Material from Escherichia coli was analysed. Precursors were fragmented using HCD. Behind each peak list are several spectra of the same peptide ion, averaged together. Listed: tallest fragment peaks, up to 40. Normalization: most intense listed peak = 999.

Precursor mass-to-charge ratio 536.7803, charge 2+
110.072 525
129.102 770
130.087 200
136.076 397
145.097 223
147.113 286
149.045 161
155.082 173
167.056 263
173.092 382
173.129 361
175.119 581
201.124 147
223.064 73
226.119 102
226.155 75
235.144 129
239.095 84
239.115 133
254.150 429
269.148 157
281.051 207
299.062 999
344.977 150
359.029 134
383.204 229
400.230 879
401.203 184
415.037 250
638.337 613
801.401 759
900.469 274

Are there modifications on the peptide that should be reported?
No, none to report.

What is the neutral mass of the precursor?
1071.546 Da, found by subtracting 1.00728 from the m/z and multiplying the difference by 2.

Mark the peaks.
[(175.119, "y1"), (400.230, "y3"), (269.148, "y4 2+"), (638.337, "y5"), (801.401, "y6"), (401.203, "y6 2+"), (900.469, "y7"), (173.092, "b2"), (383.204, "y3-NH3"), (155.082, "b2-H2O"), (254.150, "b3-H2O"), (145.097, "a2"), (173.129, "internal TV-CO"), (201.124, "internal TV"), (226.119, "internal PQ"), (239.115, "internal TH"), (110.072, "imm H"), (136.076, "imm Y")]

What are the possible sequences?
ATVYTHPQR
Confidence: 99%
Other candidates: none close

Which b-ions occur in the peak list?
b2.

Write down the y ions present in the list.
y1, y3, y4, y5, y6 and y7.

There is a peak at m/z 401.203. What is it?
m/z 401.203 corresponds to y6 2+, i.e. the last 6 residues (YTHPQR), charge 2+.